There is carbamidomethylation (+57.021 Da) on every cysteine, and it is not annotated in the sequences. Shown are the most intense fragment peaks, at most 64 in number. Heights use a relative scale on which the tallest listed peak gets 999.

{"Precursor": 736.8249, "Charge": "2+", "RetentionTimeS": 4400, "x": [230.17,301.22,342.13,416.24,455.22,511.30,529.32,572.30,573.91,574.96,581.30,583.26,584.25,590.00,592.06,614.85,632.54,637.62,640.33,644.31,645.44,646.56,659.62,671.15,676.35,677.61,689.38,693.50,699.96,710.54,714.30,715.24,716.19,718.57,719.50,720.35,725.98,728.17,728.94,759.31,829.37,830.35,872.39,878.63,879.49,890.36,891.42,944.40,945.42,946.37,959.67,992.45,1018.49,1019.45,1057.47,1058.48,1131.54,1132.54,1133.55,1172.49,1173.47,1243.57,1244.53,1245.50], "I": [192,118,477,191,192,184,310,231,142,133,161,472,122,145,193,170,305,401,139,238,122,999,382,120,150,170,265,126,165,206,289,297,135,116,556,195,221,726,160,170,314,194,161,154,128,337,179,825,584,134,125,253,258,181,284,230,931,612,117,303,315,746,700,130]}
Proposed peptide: TQADIDDMKICY
Probability: 0.99
Elemental formula: C61H97N15O23S2
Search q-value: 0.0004
Protein: FRAS1-related extracellular matrix protein 2 (FREM2, Q5SZK8)
Observed mass: 1471.635 Da
Residues the ladder does not order: T1-Q2
Assigned peaks:
ion	m/z
y2	342.13
y3	455.22
y4	583.26
y5	714.30
y6	829.37
y7	944.40
y8	1057.47
y9	1172.49
y10	1243.57
b2	230.17
b3	301.22
b4	416.24
b5	529.32
b6	644.31
b7	759.31
b8	890.36
b9	1018.49
b10	1131.54
b11++	646.56
b5-H2O	511.30
b8-H2O	872.39
parent-H2O++	728.17
y4 isotope	584.25
b6 isotope	645.44
y6 isotope	830.35
b8 isotope	891.42
y7 isotope	945.42
b9 isotope	1019.45
y8 isotope	1058.48
b10 isotope	1132.54
y10 isotope	1244.53

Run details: Sample species: Homo sapiens. Sample details: method: Orbitrap Fusion Lumos, chymotrypsin digest, CID. Protease for the digest: chymotrypsin. Dissociation method: CID. Expect fragment mass errors of up to 0.5 m/z.